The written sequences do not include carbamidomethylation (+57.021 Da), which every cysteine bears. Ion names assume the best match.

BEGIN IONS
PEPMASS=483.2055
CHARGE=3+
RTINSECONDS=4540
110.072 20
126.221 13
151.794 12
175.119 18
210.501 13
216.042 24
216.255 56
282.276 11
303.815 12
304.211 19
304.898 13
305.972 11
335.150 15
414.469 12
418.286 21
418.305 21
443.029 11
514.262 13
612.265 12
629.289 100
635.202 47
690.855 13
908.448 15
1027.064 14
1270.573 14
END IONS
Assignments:
175.119,y1 +R
335.150,y2 +C
635.202,y4 +GY(+79.97)
514.262,b4
629.289,b5 +D
612.265,b5-NH3
216.042,Y(ph) immonium
Possible sequences: {"RLDEDLAGY(+79.97)CR": "99%"}
Mods: phosphorylation on Y9
Elemental formula: C56H91N18O23PS
Calculated monoisotopic mass: 1446.5963 Da
Intensity explained: 43%
Cleavages seen: 5 of 10
From protein: 2',3'-cyclic-nucleotide 3'-phosphodiesterase (Cnp, P16330)
Taxon: Mus musculus
Stretches of unproven order: R1-E4, L6-A7, G8-Y9

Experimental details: Taxon: Mus musculus. Conditions of this sample: method: TMT labelled, phosphopeptide enrichment, LC-MS/MS; extract: phosphotyrosine enrichment. Cleavage enzyme: trypsin. The experiment used HCD for fragmentation.